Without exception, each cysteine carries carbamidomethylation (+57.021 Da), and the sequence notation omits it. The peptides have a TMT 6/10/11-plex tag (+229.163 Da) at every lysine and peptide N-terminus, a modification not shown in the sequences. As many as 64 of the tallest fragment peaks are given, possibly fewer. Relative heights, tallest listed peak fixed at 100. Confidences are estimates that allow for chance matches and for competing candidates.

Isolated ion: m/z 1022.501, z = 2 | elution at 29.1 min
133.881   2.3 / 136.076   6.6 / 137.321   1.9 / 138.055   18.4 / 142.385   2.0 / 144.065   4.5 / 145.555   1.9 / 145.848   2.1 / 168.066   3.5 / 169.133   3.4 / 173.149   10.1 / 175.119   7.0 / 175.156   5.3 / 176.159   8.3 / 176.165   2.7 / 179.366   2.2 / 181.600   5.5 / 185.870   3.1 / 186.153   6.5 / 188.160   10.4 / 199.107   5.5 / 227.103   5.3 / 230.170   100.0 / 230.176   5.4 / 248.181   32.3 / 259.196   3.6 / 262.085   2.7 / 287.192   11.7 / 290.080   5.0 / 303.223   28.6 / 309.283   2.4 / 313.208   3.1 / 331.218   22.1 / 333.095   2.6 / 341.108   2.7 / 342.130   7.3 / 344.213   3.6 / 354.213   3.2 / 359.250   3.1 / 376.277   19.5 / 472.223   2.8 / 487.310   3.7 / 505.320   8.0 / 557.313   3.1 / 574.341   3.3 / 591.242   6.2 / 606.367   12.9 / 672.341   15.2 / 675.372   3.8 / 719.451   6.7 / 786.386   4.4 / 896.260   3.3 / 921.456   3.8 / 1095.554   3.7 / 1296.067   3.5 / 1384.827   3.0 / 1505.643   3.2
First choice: TPEDGGYSCEITEK
P(correct): 0.99
Mods: only the fixed ones
Chemical formula: C81[13C]8H140N18[15N]2O32S
Share of listed intensity explained: 52%
Cleavages seen: 9 of 13
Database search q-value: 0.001
Species: Rattus norvegicus
Observed mass: 2042.987 Da
Order taken from the database: P2-E3, S8-E10
Assignments: 376.277 = y1+; 505.320 = y2+; 606.367 = y3+; 719.451 = y4+; 1095.554 = y7+; 331.218 = b1+; 557.313 = b3+; 672.341 = b4+; 786.386 = b6+; 359.250 = y1-NH3+; 487.310 = y2-H2O+; 303.223 = a1+; 342.130 = PED internal; 136.076 = immonium Y; 230.170 = whole tag

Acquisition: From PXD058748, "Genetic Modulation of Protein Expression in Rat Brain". Sample origin: Rattus norvegicus. Sample conditions: material: whole brain. Protease for the digest: trypsin. How were the spectra acquired? On Orbitrap Fusion, using HCD.